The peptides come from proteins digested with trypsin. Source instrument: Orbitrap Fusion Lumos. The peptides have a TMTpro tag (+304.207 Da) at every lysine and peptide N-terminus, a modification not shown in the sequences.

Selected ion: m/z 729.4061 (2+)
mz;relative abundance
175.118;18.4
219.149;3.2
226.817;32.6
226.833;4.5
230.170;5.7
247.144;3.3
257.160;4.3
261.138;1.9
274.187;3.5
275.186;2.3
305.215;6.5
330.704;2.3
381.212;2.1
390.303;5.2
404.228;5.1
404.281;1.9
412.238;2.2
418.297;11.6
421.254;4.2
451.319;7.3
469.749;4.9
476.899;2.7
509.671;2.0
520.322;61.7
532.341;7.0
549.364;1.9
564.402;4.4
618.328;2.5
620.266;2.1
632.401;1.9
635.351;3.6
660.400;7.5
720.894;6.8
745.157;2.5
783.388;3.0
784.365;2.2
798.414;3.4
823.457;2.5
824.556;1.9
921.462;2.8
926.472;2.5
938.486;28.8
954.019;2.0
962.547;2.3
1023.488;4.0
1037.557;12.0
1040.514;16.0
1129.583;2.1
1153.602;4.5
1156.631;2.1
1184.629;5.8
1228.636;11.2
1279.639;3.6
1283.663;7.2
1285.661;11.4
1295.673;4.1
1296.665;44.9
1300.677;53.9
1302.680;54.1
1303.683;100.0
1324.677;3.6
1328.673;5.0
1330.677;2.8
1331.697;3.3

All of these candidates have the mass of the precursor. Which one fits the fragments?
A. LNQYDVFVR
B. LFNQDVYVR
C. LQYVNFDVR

Option: A; peptide: LNQYDVFVR. Per candidate, the matched b and y ions number 15 for A, 5 for B and 5 for C.

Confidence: very strong, 99%
Annotation: 175.118 is y1 | 257.160 is y2-NH3 | 274.187 is y2 | 305.215 is intact tag | 390.303 is a1 | 404.228 is y3-NH3 | 418.297 is b1 | 421.254 is y3 | 520.322 is y4 | 532.341 is b2 | 618.328 is y5-NH3 | 632.401 is a3 | 635.351 is y5 | 660.400 is b3 | 720.894 is parent-NH3 2+ | 798.414 is y6 | 823.457 is b4 | 921.462 is b5-NH3 | 926.472 is y7 | 938.486 is b5 | 1023.488 is y8-NH3 | 1037.557 is b6 | 1040.514 is y8 | 1156.631 is a7 | 1184.629 is b7